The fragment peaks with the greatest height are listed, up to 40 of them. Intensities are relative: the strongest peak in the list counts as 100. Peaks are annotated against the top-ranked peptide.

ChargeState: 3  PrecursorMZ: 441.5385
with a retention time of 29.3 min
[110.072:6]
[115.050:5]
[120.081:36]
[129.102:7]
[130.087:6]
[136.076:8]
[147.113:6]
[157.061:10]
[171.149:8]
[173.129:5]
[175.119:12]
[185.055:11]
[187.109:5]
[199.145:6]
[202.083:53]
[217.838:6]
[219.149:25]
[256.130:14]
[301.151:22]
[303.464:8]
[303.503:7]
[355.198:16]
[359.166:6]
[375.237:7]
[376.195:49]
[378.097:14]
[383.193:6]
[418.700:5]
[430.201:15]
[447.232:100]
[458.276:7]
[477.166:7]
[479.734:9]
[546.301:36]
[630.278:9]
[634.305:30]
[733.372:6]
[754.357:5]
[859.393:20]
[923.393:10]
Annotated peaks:
| m/z | ion |
|---|---|
| 175.119 | y1 |
| 376.195 | y3 |
| 447.232 | y4 |
| 546.301 | y5 |
| 923.393 | y8 |
| 202.083 | b2 |
| 301.151 | b3 |
| 630.278 | b6 |
| 359.166 | y3-NH3 |
| 430.201 | y4-NH3 |
| 859.393 | y8-CH4SO |
| 185.055 | b2-NH3 |
| 383.193 | b4-NH3 |
| 171.149 | VV-CO internal |
| 199.145 | VV internal |
| 378.097 | DDM[Oxidation] internal |
| 477.166 | VDDM[Oxidation] internal |
Ranked matches:
  SNVVDDM[Oxidation]VASNR	confident
Modified residues: oxidation on M7 | Share of listed intensity explained: 62% | Taxon: Drosophila melanogaster

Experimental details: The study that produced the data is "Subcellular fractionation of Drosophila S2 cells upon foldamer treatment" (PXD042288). The specimen is from Drosophila melanogaster. Cells were separated with a subcellular protein fractionation kit with an adapted MNase step, then digested by iST with SP3. Peptides were run on nanoLC C18 with a 50-min gradient and DDA on a Q Exactive HF or Orbitrap Exploris 480. Sample details: material: cultured cells; medium: Schneider's Drosophila medium; time: 48 h. The digestion used trypsin. For these measurements the instrument was Q Exactive HF and fragmentation was done by HCD.